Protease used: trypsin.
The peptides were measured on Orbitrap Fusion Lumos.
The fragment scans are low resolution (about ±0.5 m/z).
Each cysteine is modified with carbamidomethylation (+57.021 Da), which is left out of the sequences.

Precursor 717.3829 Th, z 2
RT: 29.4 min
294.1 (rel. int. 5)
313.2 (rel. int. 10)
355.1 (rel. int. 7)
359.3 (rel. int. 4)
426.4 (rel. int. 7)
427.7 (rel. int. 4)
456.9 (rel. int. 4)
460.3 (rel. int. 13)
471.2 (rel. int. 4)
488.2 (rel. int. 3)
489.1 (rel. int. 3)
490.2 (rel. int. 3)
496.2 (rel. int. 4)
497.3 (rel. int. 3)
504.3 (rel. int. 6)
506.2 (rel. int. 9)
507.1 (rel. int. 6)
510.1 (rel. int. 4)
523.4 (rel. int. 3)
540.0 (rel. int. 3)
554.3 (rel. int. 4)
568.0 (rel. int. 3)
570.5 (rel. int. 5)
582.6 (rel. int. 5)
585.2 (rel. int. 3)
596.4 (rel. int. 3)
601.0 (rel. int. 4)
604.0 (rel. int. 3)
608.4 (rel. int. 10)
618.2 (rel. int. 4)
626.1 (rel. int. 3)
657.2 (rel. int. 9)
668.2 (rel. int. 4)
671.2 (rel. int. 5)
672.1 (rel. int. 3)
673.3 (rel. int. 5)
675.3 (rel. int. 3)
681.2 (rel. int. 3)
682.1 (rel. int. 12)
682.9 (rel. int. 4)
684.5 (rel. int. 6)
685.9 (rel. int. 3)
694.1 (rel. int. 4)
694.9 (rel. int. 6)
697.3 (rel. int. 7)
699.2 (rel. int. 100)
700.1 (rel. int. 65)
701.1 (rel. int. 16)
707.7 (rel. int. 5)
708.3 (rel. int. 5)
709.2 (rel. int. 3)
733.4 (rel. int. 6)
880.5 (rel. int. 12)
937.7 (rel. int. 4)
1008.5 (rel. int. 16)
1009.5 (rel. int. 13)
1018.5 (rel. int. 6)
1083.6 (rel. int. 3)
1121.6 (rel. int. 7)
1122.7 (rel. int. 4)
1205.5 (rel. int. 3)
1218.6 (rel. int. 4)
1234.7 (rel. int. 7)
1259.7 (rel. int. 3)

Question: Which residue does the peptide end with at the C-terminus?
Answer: It is arginine (R).

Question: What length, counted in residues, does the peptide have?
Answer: 12 residues long.

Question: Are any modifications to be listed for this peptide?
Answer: Yep: oxidation on M6.

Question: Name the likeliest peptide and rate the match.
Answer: AQLIQM(+15.99)SWTALR
Probability: 99%

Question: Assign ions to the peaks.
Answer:
- b3, 313.2
- y3, 359.3
- b4, 426.4
- y4, 460.3
- b5, 554.3
- y11++, 682.1
- parent-H2O++, 708.3
- y6, 733.4
- y7, 880.5
- y8, 1008.5
- y8 isotope, 1009.5
- y9, 1121.6
- y9 isotope, 1122.7
- y10, 1234.7
- b11, 1259.7

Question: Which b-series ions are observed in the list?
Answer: b3, b4, b5 and b11.

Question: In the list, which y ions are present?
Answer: y3, y4, y6, y7, y8, y9, y10 and y11.

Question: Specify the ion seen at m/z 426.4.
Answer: Ion b4 is the peak at m/z 426.4: the first 4 residues (AQLI), charge 1+.